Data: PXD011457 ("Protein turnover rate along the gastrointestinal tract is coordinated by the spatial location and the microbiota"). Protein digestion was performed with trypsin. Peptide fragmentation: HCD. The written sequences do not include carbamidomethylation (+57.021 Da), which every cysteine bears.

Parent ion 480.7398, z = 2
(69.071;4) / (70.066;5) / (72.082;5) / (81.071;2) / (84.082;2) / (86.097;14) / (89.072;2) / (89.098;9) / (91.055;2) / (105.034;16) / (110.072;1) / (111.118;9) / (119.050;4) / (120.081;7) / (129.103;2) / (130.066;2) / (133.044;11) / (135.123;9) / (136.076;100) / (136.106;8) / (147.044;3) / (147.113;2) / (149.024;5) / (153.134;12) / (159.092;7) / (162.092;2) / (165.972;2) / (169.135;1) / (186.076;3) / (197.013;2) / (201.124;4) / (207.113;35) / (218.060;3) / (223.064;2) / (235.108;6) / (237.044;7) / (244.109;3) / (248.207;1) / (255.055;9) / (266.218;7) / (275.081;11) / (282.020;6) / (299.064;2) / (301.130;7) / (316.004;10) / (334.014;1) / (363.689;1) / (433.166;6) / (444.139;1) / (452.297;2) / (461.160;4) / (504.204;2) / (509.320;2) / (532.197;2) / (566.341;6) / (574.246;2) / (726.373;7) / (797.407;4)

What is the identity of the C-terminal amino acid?
Lysine, written K.

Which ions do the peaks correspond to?
153.134 is y1 +K(+6) | 266.218 is y2 +L | 452.297 is y3 +W | 509.320 is y4 +G | 566.341 is y5 +G | 726.373 is y6 +C | 363.689 is y6²⁺ | 797.407 is y7 +A | 235.108 is b2 +YA | 135.123 is y1-H2O | 136.106 is y1-NH3 | 248.207 is y2-H2O | 207.113 is a2 | 218.060 is internal-CG | 244.109 is internal-GW | 275.081 is internal-CGG | 301.130 is internal-GGW | 461.160 is internal-CGGW | 86.097 is imm(L/I) | 133.044 is imm(C(cam)) | 136.076 is imm(Y) | 159.092 is imm(W)

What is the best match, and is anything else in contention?
1) YACGGWLK(+6) [98%]

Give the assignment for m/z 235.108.
The signal at m/z 235.108 is annotated b2: the first 2 residues (YA), charge 1+.

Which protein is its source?
Neprilysin (Mme, Q61391), residues 86 to 93; number of other genes with the same peptide: 1.